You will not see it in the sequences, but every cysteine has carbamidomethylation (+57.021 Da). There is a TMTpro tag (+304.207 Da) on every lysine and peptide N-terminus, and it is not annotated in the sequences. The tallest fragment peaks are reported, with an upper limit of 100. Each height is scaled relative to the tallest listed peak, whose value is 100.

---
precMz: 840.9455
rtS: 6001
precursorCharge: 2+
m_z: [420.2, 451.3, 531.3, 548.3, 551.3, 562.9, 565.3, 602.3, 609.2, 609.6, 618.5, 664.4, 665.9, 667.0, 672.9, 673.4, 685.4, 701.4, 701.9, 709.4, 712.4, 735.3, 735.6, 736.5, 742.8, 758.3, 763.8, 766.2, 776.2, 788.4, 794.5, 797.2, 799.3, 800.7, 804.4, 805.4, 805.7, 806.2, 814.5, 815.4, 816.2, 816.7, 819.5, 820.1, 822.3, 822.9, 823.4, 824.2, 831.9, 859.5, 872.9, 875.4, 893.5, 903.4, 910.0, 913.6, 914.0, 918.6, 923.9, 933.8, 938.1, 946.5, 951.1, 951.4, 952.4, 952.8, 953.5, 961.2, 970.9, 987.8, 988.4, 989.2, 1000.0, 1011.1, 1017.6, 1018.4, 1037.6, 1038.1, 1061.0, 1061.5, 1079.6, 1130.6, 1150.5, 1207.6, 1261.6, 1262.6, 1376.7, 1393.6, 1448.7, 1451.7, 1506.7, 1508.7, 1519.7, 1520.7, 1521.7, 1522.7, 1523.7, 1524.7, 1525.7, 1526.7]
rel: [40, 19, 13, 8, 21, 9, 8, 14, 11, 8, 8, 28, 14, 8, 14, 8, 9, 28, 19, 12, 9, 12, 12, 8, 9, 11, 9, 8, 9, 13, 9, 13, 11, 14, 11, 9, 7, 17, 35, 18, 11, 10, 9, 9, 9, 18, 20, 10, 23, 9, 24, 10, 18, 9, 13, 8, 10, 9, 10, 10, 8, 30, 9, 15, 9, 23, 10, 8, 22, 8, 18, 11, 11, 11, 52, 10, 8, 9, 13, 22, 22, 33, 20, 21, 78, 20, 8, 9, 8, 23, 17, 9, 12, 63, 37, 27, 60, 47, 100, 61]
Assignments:
b1 420.2
y4 531.3
b2 551.3
y5 602.3
b3 664.4
b4 735.3
y6 788.4
a5 794.5
b5-H2O 804.4
b5 822.3
prec-H2O^2 831.9
y7 859.5
b6-H2O 875.4
b6 893.5
y8 946.5
y9 1017.6
y9 M+1 1018.4
b7-H2O 1061.5
b7 1079.6
y10 1130.6
b8 1150.5
b9 1207.6
y11 1261.6
y11 M+1 1262.6
b10-NH3 1376.7
b10 1393.6
b11 1506.7
Putative peptide: DMIASAWAGWLR
Conf.: confident
Elemental formula: C71[13C]7H118N18[15N]2O19S | Theoretical neutral mass: 1679.8778 Da | Intensity explained: 32% | Bond coverage: 11 of 11 | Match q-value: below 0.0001 | Organism: Streptomyces formicae | Order not fixed by the main ion series: none

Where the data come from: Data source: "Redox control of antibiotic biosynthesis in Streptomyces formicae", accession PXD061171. Sample species: Streptomyces formicae. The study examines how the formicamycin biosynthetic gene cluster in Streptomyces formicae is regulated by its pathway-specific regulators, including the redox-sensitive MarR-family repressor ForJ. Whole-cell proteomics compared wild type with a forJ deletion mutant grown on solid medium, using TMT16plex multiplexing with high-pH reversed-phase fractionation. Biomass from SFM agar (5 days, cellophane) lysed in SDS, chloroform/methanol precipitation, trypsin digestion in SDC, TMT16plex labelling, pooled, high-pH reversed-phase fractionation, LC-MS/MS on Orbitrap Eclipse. The sample: material: whole-cell biomass; medium: SFM agar; time: 5 days growth. The proteins had been digested by trypsin. Spectra were acquired by CID fragmentation; the instrument was Orbitrap Eclipse. MS2 resolution: low (0.5 m/z tolerance).